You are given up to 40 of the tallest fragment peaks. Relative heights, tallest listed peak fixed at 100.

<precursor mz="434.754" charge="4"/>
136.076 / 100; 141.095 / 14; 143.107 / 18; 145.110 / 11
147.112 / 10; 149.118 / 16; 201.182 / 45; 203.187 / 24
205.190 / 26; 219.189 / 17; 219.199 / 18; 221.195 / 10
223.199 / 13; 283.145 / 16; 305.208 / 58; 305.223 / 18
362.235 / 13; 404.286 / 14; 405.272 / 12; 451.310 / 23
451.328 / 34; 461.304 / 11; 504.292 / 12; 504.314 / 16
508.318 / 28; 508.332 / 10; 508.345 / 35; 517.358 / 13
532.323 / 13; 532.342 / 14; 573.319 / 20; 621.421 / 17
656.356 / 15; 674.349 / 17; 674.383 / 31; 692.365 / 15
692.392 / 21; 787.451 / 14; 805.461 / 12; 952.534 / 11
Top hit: (+304.21)-QASTLFYLGK(+304.21) 99%
Theoretical neutral mass: 1735.0130 Da; Intensity explained: 37%; Cleavages seen: 7 of 9; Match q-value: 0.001; Protein match: SAM domain-containing protein (SAMD9L, A0ABI7WMZ1); Species: Felis catus; Measured neutral mass: 1734.987 Da; Order not fixed by the main ion series: Q1-A2, S3-T4
Annotation: Y immonium 136.076 | a1 405.272 | y1 451.310 | b2 504.314 | y2 508.345 | b3-H2O 573.319 | y3 621.421 | b4-H2O 674.383 | b4 692.392 | b5-H2O 787.451 | b5 805.461 | b6 952.534

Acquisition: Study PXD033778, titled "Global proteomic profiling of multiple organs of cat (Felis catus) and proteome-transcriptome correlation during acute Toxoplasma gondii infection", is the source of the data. The sample comes from Felis catus. The sample: time: 7 days post-infection. Cleavage enzyme: trypsin. The mass spectrometer was TripleTOF 5600.